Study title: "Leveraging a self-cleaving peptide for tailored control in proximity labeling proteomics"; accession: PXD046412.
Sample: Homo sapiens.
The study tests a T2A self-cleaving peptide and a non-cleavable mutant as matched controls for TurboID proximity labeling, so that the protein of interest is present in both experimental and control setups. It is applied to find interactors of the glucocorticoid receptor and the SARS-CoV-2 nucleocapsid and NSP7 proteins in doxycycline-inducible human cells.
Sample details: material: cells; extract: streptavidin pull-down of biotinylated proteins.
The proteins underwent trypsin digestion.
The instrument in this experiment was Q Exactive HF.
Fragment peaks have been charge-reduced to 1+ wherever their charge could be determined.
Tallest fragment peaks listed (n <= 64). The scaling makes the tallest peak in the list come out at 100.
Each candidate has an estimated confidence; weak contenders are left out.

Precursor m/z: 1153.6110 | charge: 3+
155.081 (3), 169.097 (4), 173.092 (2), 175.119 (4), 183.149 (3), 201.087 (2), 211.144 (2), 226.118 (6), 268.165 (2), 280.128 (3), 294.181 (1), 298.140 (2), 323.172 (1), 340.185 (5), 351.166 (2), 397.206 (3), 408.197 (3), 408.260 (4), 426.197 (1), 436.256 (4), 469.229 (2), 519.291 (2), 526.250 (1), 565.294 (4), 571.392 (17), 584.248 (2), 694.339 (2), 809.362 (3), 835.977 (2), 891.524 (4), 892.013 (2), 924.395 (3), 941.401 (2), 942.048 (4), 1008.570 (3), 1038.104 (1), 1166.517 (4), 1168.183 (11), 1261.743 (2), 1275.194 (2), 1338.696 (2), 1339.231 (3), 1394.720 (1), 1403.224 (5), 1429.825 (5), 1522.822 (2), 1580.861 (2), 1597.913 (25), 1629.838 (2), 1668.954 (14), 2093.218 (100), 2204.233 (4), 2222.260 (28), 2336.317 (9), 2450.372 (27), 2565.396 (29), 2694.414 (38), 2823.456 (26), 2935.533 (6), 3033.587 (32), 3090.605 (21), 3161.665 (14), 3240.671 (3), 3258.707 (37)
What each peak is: 175.119 is y1 +R | 571.392 is y5 | 1008.570 is y9 | 1261.743 is y11 +PR | 1429.825 is y13 +PA | 1597.913 is y15 +PA | 1668.954 is y16 +A | 891.524 is y17(2+) +L | 942.048 is y18(2+) +T | 2093.218 is y20 +PL | 2222.260 is y21 +E | 1168.183 is y22(2+) +L | 2450.372 is y23 +D | 2565.396 is y24 +D | 2694.414 is y25 +E | 2823.456 is y26 +E | 3033.587 is y28 +PL | 3090.605 is y29 +G | 3161.665 is y30 +A | 3258.707 is y31 +P | 201.087 is b2 +EA | 298.140 is b3 +P | 426.197 is b5 +AG | 1580.861 is y15-17 | 1038.104 is y20-18(2+) | 2204.233 is y21-18 | 1338.696 is y25-18(2+) | 1339.231 is y25-17(2+) | 1403.224 is y26-18(2+) | 3240.671 is y31-18 | 280.128 is b3-18 | 351.166 is b4-18 | 173.092 is a2 | 155.081 is int(GP) | 169.097 is int(AP) | 183.149 is int(PL-28) | 211.144 is int(PL) | 226.118 is int(PQ) | 268.165 is int(GPL) | 323.172 is int(PPQ) | 340.185 is int(PLE) | 397.206 is int(GPLE) | 436.256 is int(PAGPL) | 469.229 is int(PLEE) | 565.294 is int(PAGPLE)
ID: EAPAGPLEEDDLEPLTLAPAPAPRPPQDLIGLR (99%)
Mods: none
Precursor error: +0.5 ppm
Matched intensity: 90%
Cleavages seen: 20 of 32
Measured neutral mass: 3457.811 Da
Order not fixed by the main ion series: E1-A2, P6-L7, P14-L15, P19-A20, P21-A22, P23-R24, P25-D28, L29-L32